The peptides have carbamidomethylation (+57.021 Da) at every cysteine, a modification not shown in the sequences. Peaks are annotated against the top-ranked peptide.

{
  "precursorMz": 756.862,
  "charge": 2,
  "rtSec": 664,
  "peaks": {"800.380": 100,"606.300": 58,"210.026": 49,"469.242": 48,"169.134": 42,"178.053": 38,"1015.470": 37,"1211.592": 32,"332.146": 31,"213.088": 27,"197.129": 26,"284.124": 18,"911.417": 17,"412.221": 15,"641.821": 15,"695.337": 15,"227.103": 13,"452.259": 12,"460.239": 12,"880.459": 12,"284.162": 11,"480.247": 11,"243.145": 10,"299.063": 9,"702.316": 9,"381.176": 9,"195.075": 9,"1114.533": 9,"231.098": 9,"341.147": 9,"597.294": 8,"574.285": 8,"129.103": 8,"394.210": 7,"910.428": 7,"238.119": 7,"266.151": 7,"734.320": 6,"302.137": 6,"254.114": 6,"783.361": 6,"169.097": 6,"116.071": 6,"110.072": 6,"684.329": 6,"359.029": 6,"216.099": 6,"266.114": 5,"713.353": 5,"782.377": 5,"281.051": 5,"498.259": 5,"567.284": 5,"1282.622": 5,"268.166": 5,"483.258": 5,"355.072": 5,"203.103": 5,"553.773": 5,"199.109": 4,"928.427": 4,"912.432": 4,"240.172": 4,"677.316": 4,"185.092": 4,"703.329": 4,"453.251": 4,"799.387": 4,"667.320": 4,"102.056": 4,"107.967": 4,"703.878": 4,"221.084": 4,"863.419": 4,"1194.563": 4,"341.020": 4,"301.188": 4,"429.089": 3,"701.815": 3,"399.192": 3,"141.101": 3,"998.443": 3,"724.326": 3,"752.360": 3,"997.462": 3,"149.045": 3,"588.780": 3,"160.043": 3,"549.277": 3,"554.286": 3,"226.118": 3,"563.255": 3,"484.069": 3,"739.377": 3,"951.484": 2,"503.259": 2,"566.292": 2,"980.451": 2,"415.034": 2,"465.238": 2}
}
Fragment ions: 102.056 -> a1+, 141.101 -> internal AP-CO, 169.097 -> internal AP, 169.134 -> internal PV-CO, 197.129 -> internal PV, 199.109 -> internal PE-CO, 203.103 -> a2+, 213.088 -> b2-H2O+, 216.099 -> internal SQ, 226.118 -> internal QP, 227.103 -> internal PE, 231.098 -> b2+, 243.145 -> internal NK, 266.151 -> internal PVS-H2O, 268.166 -> internal APV, 284.124 -> b3-H2O+, 284.162 -> internal PVS, 302.137 -> b3+, 332.146 -> y3+, 341.147 -> internal PEN, 381.176 -> b4-H2O+, 399.192 -> b4+, 412.221 -> internal PVSQ, 460.239 -> y4+, 469.242 -> internal PENK, 480.247 -> b5-H2O+, 498.259 -> b5+, 566.292 -> internal PENKP, 567.284 -> b6-H2O+, 574.285 -> y5+, 597.294 -> y11-H2O++, 606.300 -> y11++, 641.821 -> y12++, 695.337 -> b7-H2O+, 703.329 -> y6+, 713.353 -> b7+, 782.377 -> y7-H2O+, 783.361 -> y7-NH3+, 800.380 -> y7+, 910.428 -> y8-H2O+, 911.417 -> y8-NH3+, 928.427 -> y8+, 997.462 -> y9-H2O+, 998.443 -> y9-NH3+, 1015.470 -> y9+, 1114.533 -> y10+, 1194.563 -> y11-NH3+, 1211.592 -> y11+, 1282.622 -> y12+
Leading candidate: ETAPVSQPENKPES
Probability correct: 99%
Could also be: none in contention
Mods: none | Elemental formula: C63H101N17O26 | Cleavages seen: 10 of 13 | Source protein: BAG family molecular chaperone regulator 3 (BAG3, O95817) | Protein's organism: Homo sapiens | Precursor neutral mass: 1511.709 Da | Termini: one end was not made by the enzyme | Residues whose order the peaks leave open: E1-T2, P12-S14

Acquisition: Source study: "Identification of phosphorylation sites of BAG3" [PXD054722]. Taxon: Homo sapiens. Anti-FLAG immunoprecipitation of BAG3-FLAG, SDS-PAGE, band excision, in-gel trypsin digestion; EASY-nLC 1000 nanoLC, homemade C18 column, Q Exactive Plus DDA (top 20), phospho-S/T/Y search in Proteome Discoverer 2.4. Experimental condition: strain: HEK293; material: cells; genotype: BAG3-FLAG + empty Myc vector; extract: anti-FLAG immunoprecipitate, BAG3 gel band, trypsin digest. Proteins were cut into peptides with trypsin. Peptide fragmentation: HCD.